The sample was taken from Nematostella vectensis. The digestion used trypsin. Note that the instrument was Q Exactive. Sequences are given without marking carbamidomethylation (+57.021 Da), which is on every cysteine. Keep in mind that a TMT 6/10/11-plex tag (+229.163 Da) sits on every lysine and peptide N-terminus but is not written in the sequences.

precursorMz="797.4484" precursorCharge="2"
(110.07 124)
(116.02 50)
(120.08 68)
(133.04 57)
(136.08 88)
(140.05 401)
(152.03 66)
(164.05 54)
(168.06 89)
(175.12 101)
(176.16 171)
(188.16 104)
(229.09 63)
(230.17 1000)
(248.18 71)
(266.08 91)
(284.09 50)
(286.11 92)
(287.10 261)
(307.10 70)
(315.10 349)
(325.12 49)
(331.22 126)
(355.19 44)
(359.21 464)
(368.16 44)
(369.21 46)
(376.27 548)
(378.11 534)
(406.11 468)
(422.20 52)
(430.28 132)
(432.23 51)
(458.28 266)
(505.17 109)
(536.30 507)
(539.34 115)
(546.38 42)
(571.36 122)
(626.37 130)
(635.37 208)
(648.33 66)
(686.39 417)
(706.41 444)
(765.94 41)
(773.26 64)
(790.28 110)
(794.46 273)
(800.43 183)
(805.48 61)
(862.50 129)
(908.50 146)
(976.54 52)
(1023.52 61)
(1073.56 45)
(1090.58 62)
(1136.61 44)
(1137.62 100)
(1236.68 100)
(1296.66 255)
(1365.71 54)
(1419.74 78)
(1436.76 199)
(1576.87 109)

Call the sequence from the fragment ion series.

For the precursor at m/z 797.4484 in charge state 2+, the neutral mass is 1592.882 Da.

Reading the y ions from the C-terminus, with water plus a proton (19.018) as the start:
y1 376.27: +357.25 = K(+229.16)
y2 539.34: +163.07 = Y
y3 626.37: +87.03 = S
y5 794.46: +168.09 = possibly A + P (order not shown)
y6 908.50: +114.04 = N
y7 1023.52: +115.02 = D
y8 1136.61: +113.09 = L/I
The whole peptide (MH+) lies 457.28 above the last y ion, matching possibly D + L/I, or E + V, after taking off the terminal +229.16 (order not shown)

b series from the N-terminal end, starting value H+ (1.007):
b1 359.21: +358.20 = E with the terminal +229.16
b2 458.28: +99.07 = V
b3 571.36: +113.08 = L/I
b4 686.39: +115.03 = D
b5 800.43: +114.04 = N

Combined: EVLDN<168.09>SYK. These steps give only the mass of each gap. Leu and Ile weigh the same, so both are written L.

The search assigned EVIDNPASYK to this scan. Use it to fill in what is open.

The gap of 168.09 is PA, calculated 168.090.
The whole peptide comes to 1592.882 Da, against 1592.882 measured.

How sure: high, 99%
Fragment ions: 136.08 Y immonium, 230.17 whole tag, 331.22 a1, 359.21 b1, 376.27 y1, 430.28 a2, 458.28 b2, 539.34 y2, 571.36 b3, 626.37 y3, 686.39 b4, 794.46 y5, 800.43 b5, 908.50 y6, 1023.52 y7, 1136.61 y8